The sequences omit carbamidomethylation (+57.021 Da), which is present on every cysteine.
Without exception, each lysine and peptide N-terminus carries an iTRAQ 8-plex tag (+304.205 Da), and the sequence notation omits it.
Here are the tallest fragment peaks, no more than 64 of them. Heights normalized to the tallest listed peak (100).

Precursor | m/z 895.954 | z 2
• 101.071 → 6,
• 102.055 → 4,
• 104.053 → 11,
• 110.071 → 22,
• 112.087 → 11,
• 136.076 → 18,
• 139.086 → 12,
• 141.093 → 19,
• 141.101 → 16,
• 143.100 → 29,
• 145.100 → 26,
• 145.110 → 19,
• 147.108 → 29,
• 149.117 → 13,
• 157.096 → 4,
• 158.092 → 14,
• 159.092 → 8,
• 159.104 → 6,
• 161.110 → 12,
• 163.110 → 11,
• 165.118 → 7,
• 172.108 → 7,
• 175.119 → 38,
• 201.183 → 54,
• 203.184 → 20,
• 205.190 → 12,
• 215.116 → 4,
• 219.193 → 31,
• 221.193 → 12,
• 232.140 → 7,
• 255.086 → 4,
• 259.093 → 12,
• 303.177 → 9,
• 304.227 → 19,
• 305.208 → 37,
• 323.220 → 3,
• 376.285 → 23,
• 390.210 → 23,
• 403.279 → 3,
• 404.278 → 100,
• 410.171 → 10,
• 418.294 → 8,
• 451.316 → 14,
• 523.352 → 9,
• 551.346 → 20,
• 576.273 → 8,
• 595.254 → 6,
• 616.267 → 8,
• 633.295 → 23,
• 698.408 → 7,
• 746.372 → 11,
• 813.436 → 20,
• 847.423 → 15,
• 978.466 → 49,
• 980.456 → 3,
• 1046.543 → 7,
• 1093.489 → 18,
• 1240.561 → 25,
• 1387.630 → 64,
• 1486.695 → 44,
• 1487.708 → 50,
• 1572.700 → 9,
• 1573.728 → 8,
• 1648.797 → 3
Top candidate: VFFDMTIGGESAGR
Assignment confidence: confident
Mods: only the fixed ones
Formula: C72[13C]7H123N20[15N]O24S
Intensity explained: 46%
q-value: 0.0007
Measured neutral mass: 1789.893 Da
Annotation: 102.055 is imm(E); 104.053 is imm(M); 112.087 is imm(R-17); 158.092 is y(1)-17; 175.119 is y(1); 215.116 is y(2)-17; 232.140 is y(2); 303.177 is y(3); 376.285 is a(1); 390.210 is y(4); 404.278 is b(1); 410.171 is internal FFD; 523.352 is a(2); 551.346 is b(2); 576.273 is y(6); 616.267 is y(7)-17; 633.295 is y(7); 698.408 is b(3); 746.372 is y(8); 813.436 is b(4); 847.423 is y(9); 978.466 is y(10); 1093.489 is y(11); 1240.561 is y(12); 1387.630 is y(13)

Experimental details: This one is from Prorocentrum donghaiense. Sample details: material: cells; medium: K medium in filtered seawater (30 psu); itraq mix: 19, 22, 25 and 28 °C, two biological replicates each. For digestion, trypsin was used. The spectra come from Q Exactive, and fragmentation was by HCD.